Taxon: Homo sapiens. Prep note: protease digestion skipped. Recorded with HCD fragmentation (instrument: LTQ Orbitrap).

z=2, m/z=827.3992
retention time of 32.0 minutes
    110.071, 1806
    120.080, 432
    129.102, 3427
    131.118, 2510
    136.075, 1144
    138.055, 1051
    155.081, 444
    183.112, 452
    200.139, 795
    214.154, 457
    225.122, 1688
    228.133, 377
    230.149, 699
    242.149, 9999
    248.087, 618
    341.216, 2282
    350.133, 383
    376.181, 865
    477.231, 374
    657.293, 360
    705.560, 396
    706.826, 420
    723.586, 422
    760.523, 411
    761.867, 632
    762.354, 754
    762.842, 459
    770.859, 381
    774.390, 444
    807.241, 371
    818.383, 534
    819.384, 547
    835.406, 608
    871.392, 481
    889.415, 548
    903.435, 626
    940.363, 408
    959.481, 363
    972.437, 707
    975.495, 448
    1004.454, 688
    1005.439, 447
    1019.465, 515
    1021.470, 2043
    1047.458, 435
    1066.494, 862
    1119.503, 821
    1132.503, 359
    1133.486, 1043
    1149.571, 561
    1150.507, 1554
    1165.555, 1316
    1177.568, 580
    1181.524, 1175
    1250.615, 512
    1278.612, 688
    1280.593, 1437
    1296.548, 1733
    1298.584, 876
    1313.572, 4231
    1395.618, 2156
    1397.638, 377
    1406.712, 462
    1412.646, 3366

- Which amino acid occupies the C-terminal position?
  The residue is asparagine (N).

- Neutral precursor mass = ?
  Neutral mass: 1652.784 Da; formula: (m/z − 1.00728) × 2.

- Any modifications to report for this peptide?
  Nope.

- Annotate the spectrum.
  - y2, 248.087
- y3, 376.181
- y4, 477.231
- y7, 835.406
- y9, 1021.470
- y10, 1150.507
- y11, 1313.572
- y11(2+), 657.293
- y12, 1412.646
- y12(2+), 706.826
- y13(2+), 770.859
- b2, 242.149
- b3, 341.216
- b7, 819.384
- b8, 975.495
- b10, 1177.568
- b11, 1278.612
- b12, 1406.712
- y9-17, 1004.454
- y10-18, 1132.503
- y10-17, 1133.486
- y11-17, 1296.548
- y12-17, 1395.618
- y13-17(2+), 762.354
- b2-17, 225.122
- a2, 214.154
- a10, 1149.571
- a11, 1250.615
- precursor-18(2+), 818.383
- int(QV-28), 200.139
- int(QV), 228.133
- int(TK), 230.149
- int(YEG), 350.133
- immonium Y, 136.075

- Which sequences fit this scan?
  IQVYEGERAMTKDN
P(correct): 99%

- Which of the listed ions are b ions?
  b2, b3, b7, b8, b10, b11 and b12.

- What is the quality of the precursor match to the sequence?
  Using the theoretical m/z of 827.3987, one obtains an error of +0.6 ppm.